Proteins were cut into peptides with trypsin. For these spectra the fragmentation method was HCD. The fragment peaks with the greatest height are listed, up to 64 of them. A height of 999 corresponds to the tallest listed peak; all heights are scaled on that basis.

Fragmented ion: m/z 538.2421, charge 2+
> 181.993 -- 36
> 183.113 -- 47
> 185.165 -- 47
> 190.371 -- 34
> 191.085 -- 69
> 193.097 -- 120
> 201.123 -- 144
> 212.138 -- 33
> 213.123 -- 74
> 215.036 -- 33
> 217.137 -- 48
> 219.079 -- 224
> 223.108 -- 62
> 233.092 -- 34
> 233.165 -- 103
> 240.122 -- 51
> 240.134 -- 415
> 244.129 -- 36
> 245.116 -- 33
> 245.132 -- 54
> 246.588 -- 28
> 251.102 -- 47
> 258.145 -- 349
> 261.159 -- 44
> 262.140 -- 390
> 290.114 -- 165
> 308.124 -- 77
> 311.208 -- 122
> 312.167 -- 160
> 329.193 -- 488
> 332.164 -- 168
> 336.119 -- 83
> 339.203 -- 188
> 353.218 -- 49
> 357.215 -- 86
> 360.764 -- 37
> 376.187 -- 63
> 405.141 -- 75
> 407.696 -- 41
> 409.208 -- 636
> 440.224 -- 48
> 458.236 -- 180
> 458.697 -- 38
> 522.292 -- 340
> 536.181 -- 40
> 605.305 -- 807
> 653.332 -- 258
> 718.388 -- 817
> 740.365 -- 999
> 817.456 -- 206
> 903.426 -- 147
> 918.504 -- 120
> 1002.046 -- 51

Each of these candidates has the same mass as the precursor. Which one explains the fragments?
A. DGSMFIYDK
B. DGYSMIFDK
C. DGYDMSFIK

Result: B, DGYSMIFDK.

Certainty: 99%
Assignments: [(244.129, "y2-H2O+"), (245.116, "y2-NH3+"), (262.140, "y2+"), (308.124, "a3+"), (332.164, "internal SMI"), (336.119, "b3+"), (376.187, "internal IFD"), (405.141, "b4-H2O+"), (409.208, "y3+"), (522.292, "y4+"), (536.181, "b5-H2O+"), (653.332, "y5+"), (740.365, "y6+"), (903.426, "y7+")]
Further peaks fit a co-eluting peptide: GVTVIFEPGR, charge 2, m/z 537.80; its peaks: b3+ 258.145, y3+ 329.193, b4+ 357.215, y4+ 458.236, y5+ 605.305, y6+ 718.388, y7+ 817.456, y8+ 918.504